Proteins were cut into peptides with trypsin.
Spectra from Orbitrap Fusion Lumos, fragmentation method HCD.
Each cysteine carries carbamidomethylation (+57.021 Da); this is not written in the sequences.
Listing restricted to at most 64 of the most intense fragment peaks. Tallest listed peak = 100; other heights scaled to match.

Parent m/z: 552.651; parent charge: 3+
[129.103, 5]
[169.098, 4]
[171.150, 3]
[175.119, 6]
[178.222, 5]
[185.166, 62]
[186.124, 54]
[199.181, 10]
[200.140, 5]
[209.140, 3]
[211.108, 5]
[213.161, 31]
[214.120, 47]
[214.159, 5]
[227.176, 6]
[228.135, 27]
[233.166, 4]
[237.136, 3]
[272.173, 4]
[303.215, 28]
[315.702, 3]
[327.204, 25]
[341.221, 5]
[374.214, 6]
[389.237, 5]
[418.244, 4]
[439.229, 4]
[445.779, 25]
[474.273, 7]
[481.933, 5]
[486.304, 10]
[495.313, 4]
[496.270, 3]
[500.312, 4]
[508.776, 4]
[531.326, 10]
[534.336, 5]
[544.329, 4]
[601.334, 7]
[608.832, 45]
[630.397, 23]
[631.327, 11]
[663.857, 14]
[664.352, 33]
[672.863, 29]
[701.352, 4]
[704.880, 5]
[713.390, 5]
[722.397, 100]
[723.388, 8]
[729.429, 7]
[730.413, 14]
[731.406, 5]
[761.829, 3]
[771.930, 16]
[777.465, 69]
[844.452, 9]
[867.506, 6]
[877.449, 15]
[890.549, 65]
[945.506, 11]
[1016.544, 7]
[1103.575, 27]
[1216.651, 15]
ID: LVVQISATDKDITPR
Est. probability: 0.99
Modified residues: none; Elemental formula: C72H126N20O24; Share of listed intensity explained: 51%; Bond coverage: 13 of 14; Observed mass: 1654.931 Da; Stretches of unproven order: I12-T13
Peak identities:
175.119 → y1
272.173 → y2
486.304 → y4
601.334 → y5
729.429 → y6
844.452 → y7
945.506 → y8
1016.544 → y9
508.776 → y9^2
1103.575 → y10
1216.651 → y11
608.832 → y11^2
672.863 → y12^2
722.397 → y13^2
481.933 → y13^3
771.930 → y14^2
213.161 → b2
663.857 → y12-H2O^2
664.352 → y12-NH3^2
713.390 → y13-H2O^2
185.166 → a2
200.140 → int. VQ-CO
228.135 → int. VQ
327.204 → int. VVQ
341.221 → int. VQI